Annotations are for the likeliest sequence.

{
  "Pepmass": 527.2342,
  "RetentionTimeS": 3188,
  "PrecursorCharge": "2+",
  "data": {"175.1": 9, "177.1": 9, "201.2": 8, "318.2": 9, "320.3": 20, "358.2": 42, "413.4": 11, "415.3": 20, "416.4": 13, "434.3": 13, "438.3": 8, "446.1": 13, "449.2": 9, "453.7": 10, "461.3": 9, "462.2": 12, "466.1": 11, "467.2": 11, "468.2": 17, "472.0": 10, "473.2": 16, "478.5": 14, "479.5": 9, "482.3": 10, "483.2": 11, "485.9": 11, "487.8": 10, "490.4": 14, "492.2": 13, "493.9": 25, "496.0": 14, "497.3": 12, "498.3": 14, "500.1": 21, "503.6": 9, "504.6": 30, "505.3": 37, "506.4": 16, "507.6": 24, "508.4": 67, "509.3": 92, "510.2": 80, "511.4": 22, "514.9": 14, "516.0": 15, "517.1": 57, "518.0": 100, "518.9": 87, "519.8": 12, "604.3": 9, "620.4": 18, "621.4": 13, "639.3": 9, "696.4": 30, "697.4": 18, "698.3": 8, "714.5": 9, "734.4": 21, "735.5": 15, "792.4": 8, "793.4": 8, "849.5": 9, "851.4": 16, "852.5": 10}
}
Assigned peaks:
y3 +PNK 358.2
y4 +D 473.2
y5 +F 620.4
y6 +N 734.4
y7 +D 849.5
b2 +[+57.0215]-FD 320.3
b3 +N 434.3
b5 +FD 696.4
b6 +P 793.4
a1 177.1
p-H2O^2 518.0
Rank 1: [+57.0215]-FDNFDPNK (prob. 0.50); FD[+57.0215]NFDPNK (prob. 0.25)
Too few site-determining ions to place the modification firmly.

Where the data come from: The sample under study is from Amphora coffeiformis. Sample conditions: material: adhesive trail material. Protein cleavage by trypsin. MS2 fragmentation method: CID. Expect fragment mass errors of up to 0.5 m/z.